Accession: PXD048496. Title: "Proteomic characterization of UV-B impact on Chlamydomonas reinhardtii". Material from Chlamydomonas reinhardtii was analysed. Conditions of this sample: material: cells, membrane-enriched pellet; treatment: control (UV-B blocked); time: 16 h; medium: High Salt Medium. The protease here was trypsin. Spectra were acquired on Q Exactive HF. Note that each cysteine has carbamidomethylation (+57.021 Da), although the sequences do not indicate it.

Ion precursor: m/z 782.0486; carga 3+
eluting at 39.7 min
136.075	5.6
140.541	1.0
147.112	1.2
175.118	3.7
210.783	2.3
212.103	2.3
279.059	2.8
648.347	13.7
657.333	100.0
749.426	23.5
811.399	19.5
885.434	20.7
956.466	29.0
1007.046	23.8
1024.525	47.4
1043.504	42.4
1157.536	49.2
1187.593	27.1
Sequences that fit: {"RSLGYAYVNYNSALDPQAADR": "90%"}
Modified residues: none
Formula: C102H154N30O34
Calculated monoisotopic mass: 2343.1244 Da
Ion assignments:
136.075	5.6 Y immonium
140.541	1.0 ?
147.112	1.2 ?
175.118	3.7 y1
210.783	2.3 ?
212.103	2.3 ?
279.059	2.8 ?
648.347	13.7 b6
657.333	100.0 y6
749.426	23.5 ?
811.399	19.5 b7
885.434	20.7 y8
956.466	29.0 y9
1007.046	23.8 ?
1024.525	47.4 b9
1043.504	42.4 y10
1157.536	49.2 y11
1187.593	27.1 b10